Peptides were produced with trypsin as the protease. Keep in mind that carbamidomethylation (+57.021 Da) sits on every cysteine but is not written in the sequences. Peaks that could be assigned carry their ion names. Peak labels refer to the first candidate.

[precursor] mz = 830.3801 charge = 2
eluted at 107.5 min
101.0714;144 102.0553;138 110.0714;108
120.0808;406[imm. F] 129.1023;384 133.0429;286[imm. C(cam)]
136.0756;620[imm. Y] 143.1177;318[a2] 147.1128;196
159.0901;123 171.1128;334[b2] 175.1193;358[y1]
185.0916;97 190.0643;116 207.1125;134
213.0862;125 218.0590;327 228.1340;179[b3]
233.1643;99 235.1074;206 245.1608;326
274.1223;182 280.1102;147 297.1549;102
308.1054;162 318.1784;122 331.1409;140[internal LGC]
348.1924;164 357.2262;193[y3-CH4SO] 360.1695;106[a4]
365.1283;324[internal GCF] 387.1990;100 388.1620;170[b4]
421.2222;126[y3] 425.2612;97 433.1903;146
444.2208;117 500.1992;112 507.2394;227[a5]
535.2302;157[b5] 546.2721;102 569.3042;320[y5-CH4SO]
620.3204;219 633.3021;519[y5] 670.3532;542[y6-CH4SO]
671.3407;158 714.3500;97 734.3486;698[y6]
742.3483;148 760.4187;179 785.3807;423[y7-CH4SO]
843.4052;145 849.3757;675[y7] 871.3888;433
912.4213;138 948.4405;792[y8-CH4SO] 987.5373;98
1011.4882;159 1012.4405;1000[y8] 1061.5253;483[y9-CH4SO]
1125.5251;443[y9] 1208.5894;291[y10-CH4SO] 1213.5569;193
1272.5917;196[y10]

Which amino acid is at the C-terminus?
R = arginine.

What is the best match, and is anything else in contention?
GLGCFLYDTPDM[Oxidation]VR
Chance of being right: 0.99
Close rivals: nothing close

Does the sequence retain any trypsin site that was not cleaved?
Zero missed sites.

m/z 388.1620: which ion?
What appears at m/z 388.1620 is b4, namely the first 4 residues (GLGC), charge 1+.